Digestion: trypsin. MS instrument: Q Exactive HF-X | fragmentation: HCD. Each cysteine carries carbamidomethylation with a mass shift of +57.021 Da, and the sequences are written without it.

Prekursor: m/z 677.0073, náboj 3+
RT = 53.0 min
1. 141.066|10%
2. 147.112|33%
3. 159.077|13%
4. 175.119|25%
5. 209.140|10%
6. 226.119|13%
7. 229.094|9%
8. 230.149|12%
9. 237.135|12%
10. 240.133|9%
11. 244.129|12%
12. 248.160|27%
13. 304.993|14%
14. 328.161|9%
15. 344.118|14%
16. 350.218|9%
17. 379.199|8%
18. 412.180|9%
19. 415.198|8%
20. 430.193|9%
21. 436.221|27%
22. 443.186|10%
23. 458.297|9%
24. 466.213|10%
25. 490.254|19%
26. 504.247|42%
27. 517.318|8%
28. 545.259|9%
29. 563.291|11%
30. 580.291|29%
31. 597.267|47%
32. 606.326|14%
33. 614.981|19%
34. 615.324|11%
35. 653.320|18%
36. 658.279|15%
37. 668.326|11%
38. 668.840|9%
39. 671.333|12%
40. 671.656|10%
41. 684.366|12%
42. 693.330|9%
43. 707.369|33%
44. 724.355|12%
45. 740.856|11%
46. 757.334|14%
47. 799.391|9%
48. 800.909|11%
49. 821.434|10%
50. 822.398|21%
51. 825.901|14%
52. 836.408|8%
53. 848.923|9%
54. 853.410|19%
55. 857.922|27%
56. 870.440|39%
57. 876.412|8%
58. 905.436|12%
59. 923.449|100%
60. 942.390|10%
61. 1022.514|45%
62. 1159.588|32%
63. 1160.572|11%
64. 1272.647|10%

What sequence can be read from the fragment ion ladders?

The precursor ion at m/z 677.0073 carries charge 3+, so its neutral mass is 2028.000 Da.

y ladder from the C-terminus, baseline water + proton = 19.018:
y1 147.112: +128.094 = K
y2 248.160: +101.048 = T
y3 379.199: +131.039 = M
y4 436.221: +57.022 = G
y6 606.326: +170.105 = a gap, perhaps A + V, or G + L/I
y7 707.369: +101.043 = T
y8 822.398: +115.029 = D
y9 923.449: +101.051 = T
y10 1022.514: +99.065 = V
y11 1159.588: +137.074 = H
Gap from the last y ion to MH+: 869.42 = a stretch of undetermined residues

b series | from N-terminus | start H+ (1.007):
b(n) 430.193: +429.186 = a stretch of undetermined residues
b(n) 658.279: +228.086 = a gap, perhaps M + P, or N + N
b(n) 757.334: +99.055 = V

The complement of y 1159.588 lies 113.09 from b 757.334: L/I

These singly charged ions give only part of the sequence: [429.186][228.086]VLHVTDT[170.105]GMTK. Read L as L or I.

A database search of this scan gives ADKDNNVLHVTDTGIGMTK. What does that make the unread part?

- ADKD: calculated 429.186, observed 429.186
- NN: calculated 228.086, observed 228.086
- GI: calculated 170.106, observed 170.105
Total: 2027.995 Da calculated, 2028.000 Da from the precursor.

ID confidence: 99%
Ion assignments:
923.449 y9
1022.514 y10
504.247 b9^2+
870.440 b8
707.369 y7
147.112 y1
1159.588 y11
580.291 y11^2+
248.160 y2
857.922 y16^2+
436.221 y4
822.398 y8
614.981 y17^3+
853.410 b8-NH3
653.320 y18^3+
658.279 b6
825.901 b16^2+
344.118 internal DNN
606.326 y6
757.334 b7
159.077 a2
905.436 y9-H2O
237.135 internal HV
244.129 internal DK
230.149 y2-H2O
671.333 precursor-NH3^3+
740.856 b14^2+
209.140 internal HV-CO
443.186 internal DNNV
1272.647 y12
412.180 b4-H2O
430.193 b4
848.923 y16-H2O^2+
350.218 internal VLH
328.161 internal NNV
229.094 internal NN
379.199 y3